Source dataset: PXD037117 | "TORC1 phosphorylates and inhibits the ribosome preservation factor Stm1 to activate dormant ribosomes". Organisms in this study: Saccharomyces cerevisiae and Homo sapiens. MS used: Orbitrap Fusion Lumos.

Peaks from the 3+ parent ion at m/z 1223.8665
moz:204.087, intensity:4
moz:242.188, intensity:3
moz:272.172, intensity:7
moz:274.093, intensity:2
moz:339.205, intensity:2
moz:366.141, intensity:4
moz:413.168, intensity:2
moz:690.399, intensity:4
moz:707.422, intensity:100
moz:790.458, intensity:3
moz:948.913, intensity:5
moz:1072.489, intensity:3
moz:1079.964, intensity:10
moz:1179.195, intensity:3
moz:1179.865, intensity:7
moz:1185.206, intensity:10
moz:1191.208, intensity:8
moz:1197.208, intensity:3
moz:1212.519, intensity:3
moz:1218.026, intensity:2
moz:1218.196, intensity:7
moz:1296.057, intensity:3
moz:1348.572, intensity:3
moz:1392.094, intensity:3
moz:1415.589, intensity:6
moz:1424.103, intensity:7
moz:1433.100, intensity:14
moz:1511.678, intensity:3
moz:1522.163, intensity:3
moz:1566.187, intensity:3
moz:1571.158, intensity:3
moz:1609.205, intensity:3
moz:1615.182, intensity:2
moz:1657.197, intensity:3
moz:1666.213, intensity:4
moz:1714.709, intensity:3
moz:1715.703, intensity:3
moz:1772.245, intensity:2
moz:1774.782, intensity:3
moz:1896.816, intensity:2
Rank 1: not identified